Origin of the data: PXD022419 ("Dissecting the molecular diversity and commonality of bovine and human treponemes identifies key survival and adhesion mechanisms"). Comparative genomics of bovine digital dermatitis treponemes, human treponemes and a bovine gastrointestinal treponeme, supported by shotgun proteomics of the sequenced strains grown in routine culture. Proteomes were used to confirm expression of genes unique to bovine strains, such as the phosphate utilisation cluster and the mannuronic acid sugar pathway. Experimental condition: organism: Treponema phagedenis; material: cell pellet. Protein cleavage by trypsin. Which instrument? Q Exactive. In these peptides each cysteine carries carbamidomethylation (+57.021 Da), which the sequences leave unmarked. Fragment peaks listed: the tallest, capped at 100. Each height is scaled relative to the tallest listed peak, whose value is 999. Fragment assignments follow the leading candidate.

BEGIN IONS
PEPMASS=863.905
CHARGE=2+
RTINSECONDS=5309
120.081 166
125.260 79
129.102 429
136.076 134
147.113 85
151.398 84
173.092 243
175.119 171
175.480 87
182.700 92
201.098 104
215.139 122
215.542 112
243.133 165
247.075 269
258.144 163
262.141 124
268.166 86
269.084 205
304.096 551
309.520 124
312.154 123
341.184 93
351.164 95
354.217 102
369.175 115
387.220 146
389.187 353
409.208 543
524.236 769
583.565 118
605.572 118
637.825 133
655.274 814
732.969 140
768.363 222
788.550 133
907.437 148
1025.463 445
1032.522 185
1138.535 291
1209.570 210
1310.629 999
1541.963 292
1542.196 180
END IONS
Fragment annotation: 1310.629 -> y11+; 655.274 -> y5+; 524.236 -> y4+; 304.096 -> b3+; 409.208 -> y3+; 1025.463 -> y8+; 129.102 -> y1-H2O+; 1138.535 -> y9+; 247.075 -> b2+; 173.092 -> int TA; 768.363 -> y6+; 1209.570 -> y10+; 120.081 -> F immonium; 243.133 -> int LE; 262.141 -> y2+; 215.139 -> int IT; 147.113 -> y1+
Best hit: MDGITALEQIMDFDK
Confidence: very high
Modified residues: none
Intensity explained: 62%
Bond coverage: 12 of 14
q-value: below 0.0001
Protein match: Chemotaxis protein CheY (cheY, A0A0B7GSC5)
Residues whose order the peaks leave open: M1-D2, E8-Q9